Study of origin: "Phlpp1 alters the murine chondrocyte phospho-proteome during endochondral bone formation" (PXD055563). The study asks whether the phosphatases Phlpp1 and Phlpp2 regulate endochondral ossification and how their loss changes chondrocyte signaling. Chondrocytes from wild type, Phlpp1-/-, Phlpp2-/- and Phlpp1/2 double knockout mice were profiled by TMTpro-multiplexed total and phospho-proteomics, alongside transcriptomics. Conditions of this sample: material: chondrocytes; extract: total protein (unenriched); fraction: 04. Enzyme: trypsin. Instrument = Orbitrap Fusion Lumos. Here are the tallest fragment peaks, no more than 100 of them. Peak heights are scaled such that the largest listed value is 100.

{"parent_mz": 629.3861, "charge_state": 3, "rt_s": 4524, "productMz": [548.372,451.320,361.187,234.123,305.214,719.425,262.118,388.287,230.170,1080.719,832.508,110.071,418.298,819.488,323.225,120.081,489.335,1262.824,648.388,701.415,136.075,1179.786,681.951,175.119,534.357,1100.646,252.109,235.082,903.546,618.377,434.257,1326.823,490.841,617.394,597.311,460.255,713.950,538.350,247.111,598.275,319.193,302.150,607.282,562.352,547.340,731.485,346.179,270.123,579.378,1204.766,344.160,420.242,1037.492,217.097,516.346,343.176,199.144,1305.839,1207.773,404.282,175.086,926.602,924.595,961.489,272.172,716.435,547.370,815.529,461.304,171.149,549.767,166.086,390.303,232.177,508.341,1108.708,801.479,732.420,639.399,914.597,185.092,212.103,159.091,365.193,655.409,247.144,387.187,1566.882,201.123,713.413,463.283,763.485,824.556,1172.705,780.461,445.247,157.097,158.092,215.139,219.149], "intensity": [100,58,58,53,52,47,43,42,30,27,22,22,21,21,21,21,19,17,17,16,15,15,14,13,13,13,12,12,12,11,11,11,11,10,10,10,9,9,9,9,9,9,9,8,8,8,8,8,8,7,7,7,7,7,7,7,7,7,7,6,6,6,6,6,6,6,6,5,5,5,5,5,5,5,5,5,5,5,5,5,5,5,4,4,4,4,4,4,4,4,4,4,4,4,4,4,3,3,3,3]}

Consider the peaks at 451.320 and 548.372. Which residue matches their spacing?
Gap: 97.052 | Match: proline (P) | Residue mass: 97.053

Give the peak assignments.
y1 +K(+304.21) 451.320, y2 +P 548.372, y3^2+ +K(+304.21) 490.841, y7^2+ 713.950, y8^2+ +V 763.485, b2 +NF 262.118, b3 +V 361.187, b4 +V 460.255, y6-H2O^2+ 655.409, y7-CH4SO^2+ 681.951, y8-CH4SO^2+ 731.485, b3-H2O 343.176, b3-NH3 344.160, a2 234.123, internal VVM(+15.99) 346.179, internal VVVM(+15.99) 445.247, internal M(+15.99)VTK(+304.21) 780.461, imm(F) 120.081, intact tag 305.214

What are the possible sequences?
NFVVVM(+15.99)VTK(+304.21)PK(+304.21)
Posterior probability: 99%
Alternatives: none found

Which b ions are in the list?
b2, b3 and b4.